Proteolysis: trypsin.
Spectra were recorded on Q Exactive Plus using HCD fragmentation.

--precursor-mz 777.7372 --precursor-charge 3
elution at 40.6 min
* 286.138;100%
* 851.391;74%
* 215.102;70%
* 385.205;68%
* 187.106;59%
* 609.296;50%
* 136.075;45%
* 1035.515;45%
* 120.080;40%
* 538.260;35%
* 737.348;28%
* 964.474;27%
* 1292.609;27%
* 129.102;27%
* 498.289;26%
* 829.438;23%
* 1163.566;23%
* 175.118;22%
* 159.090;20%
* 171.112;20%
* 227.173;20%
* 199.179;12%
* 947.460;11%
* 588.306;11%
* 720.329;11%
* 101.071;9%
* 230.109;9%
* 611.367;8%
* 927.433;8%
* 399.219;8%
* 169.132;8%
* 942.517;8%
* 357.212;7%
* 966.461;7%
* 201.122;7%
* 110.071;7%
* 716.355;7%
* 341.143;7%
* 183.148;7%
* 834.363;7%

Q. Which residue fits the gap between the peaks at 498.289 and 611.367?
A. A difference of 113.078 is observed; it matches leucine or isoleucine (L/I), residue mass 113.084.

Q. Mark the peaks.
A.
b3	286.138
y7	851.391
b2	215.102
b4	385.205
a2	187.106
y5	609.296
y9	1035.515
Imm-F	120.080
y4	538.260
y6	737.348
y8	964.474
y11	1292.609
b5	498.289
y10	1163.566
y1	175.118
internal VA	171.112
internal LL	227.173
internal LL-CO	199.179
y8-NH3	947.460
y6-NH3	720.329
Imm-Q	101.071
b6	611.367
a4	357.212
y7-NH3	834.363

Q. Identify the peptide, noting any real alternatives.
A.
1) DVAVLLAQTQEQALNQASFER	firm

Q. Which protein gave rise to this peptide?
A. VisC-related protein (VC_0963, Q9KTD9), residues 317 to 337.

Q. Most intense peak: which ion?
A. The peak at m/z 286.138 comes from b3, that is, the first 3 residues (DVA), charge 1+.

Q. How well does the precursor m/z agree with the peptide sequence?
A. The computed m/z is 777.7362; the error is therefore +1.3 ppm.

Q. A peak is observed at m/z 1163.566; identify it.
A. The signal at m/z 1163.566 is annotated y10: the last 10 residues (QALNQASFER), charge 1+.